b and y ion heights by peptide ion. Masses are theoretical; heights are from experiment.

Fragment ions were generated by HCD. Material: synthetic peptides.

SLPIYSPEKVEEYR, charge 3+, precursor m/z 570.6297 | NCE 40
175.119: 28 y1 / 201.123: 23 b2 / 298.176: 4 b3 /
338.182: 77 y2 / 412.219: 19 y6 2+ / 467.225: 30 y3 /
525.267: 76 y8 2+ / 568.783: 33 y9 2+ / 596.267: 64 y4 /
650.314: 16 y10 2+ / 695.336: 83 y5 / 706.856: 5 y11 2+ /
755.383: 9 y12 2+ / 823.431: 64 y6 / 952.473: 31 y7 /
1049.526: 100 y8 / 1136.558: 35 y9 / 1299.622: 42 y10

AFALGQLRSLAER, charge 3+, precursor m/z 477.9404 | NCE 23
175.119: 2 y1 / 219.113: 45 b2 / 290.150: 21 b3 /
403.234: 1 b4 / 422.754: 1 y7 2+ / 486.783: 2 y8 2+ /
515.294: 40 y9 2+ / 571.836: 34 y10 2+ / 607.354: 100 y11 2+ /
680.888: 5 y12 2+

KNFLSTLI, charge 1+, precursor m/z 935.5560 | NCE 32
243.145: 47 b2 / 245.186: 11 y2 / 390.214: 55 b3 /
503.298: 95 b4 / 590.330: 48 b5 / 691.377: 68 b6 /
804.461: 100 b7

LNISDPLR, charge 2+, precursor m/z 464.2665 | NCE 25
228.134: 95 b2 / 341.218: 9 b3 / 350.703: 4 y6 2+ /
385.256: 55 y3 / 428.250: 2 b4 / 500.283: 32 y4 /
543.277: 1 b5 / 587.315: 100 y5 / 700.399: 87 y6 /
814.442: 27 y7

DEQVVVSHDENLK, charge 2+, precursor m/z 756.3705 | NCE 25
147.113: 12 y1 / 245.077: 25 b2 / 373.135: 100 b3 /
472.204: 100 b4 / 503.282: 12 y4 / 570.306: 12 y10 2+ /
571.272: 50 b5 / 634.336: 38 y11 2+ / 670.341: 12 b6 /
698.857: 12 y12 2+ / 755.368: 25 y6 / 842.400: 75 y7 /
941.469: 75 y8 / 1040.537: 75 y9 / 1139.605: 25 y10

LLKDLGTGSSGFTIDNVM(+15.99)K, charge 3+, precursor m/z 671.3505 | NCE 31
147.113: 16 y1 / 227.175: 20 b2 / 294.148: 40 y2 /
355.270: 2 b3 / 368.189: 5 y6 2+ / 371.229: 1 b7 2+ /
393.217: 13 y3 / 418.713: 6 y7 2+ / 443.256: 11 b9 2+ /
470.297: 13 b4 / 492.247: 5 y8 2+ / 507.260: 30 y4 /
515.282: 11 b11 2+ / 583.381: 14 b5 / 588.817: 2 b12 2+ /
622.286: 100 y5 / 639.340: 6 b13 2+ / 640.403: 7 b6 /
735.371: 75 y6 / 741.451: 9 b7 / 798.472: 11 b8 /
836.418: 96 y7 / 885.504: 12 b9 / 893.438: 7 y17 2+ /
972.536: 5 b10 / 983.487: 19 y8 / 1029.557: 19 b11 /
1040.508: 22 y9 / 1127.540: 8 y10 / 1176.626: 9 b12 /
1277.674: 2 b13

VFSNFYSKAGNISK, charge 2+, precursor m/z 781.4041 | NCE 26
147.113: 14 y1 / 234.145: 36 y2 / 247.144: 30 b2 /
334.176: 5 b3 / 347.229: 4 y3 / 448.219: 3 b4 /
461.272: 3 y4 / 518.293: 15 y5 / 557.798: 4 y10 2+ /
589.330: 22 y6 / 595.287: 17 b5 / 608.293: 3 b11 2+ /
614.820: 23 y11 2+ / 658.336: 100 y12 2+ / 717.425: 11 y7 /
731.870: 57 y13 2+ / 758.351: 4 b6 / 804.457: 46 y8 /
967.521: 59 y9 / 973.478: 4 b8 / 1044.515: 9 b9 /
1114.589: 23 y10 / 1215.579: 5 b11 / 1228.632: 13 y11 /
1315.664: 33 y12 / 1328.663: 10 b12

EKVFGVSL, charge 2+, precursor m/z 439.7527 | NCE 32
132.102: 66 y1 / 219.134: 100 y2 / 258.145: 13 b2 /
357.213: 18 b3 / 504.282: 5 b4 / 561.303: 9 b5 /
660.372: 10 b6 / 747.404: 6 b7

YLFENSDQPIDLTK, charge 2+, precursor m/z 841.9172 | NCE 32
147.113: 13 y1 / 248.160: 28 y2 / 277.155: 88 b2 /
361.245: 20 y3 / 424.223: 12 b3 / 476.271: 34 y4 /
553.266: 6 b4 / 589.356: 4 y5 / 630.309: 1 y11 2+ /
667.309: 2 b5 / 686.408: 100 y6 / 703.844: 3 y12 2+ /
814.467: 15 y7 / 869.368: 2 b7 / 929.494: 21 y8 /
997.426: 2 b8 / 1016.526: 30 y9 / 1130.569: 43 y10 /
1259.611: 27 y11 / 1406.680: 32 y12

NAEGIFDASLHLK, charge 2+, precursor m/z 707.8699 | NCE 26
147.113: 4 y1 / 186.087: 36 b2 / 260.197: 6 y2 /
315.130: 25 b3 / 372.151: 30 b4 / 397.256: 10 y3 /
465.756: 2 y8 2+ / 485.235: 17 b5 / 510.340: 4 y4 /
522.298: 2 y9 2+ / 550.809: 5 y10 2+ / 597.372: 8 y5 /
615.330: 25 y11 2+ / 632.304: 2 b6 / 650.848: 9 y12 2+ /
668.409: 16 y6 / 747.331: 2 b7 / 783.436: 26 y7 /
818.368: 1 b8 / 930.504: 100 y8 / 1043.588: 13 y9 /
1100.610: 60 y10 / 1155.543: 4 b11 / 1229.652: 24 y11 /
1268.627: 3 b12

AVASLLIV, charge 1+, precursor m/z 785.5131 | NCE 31
171.113: 30 b2 / 231.170: 18 y2 / 242.150: 26 b3 /
329.182: 51 b4 / 442.266: 88 b5 / 555.350: 100 b6 /
668.434: 12 b7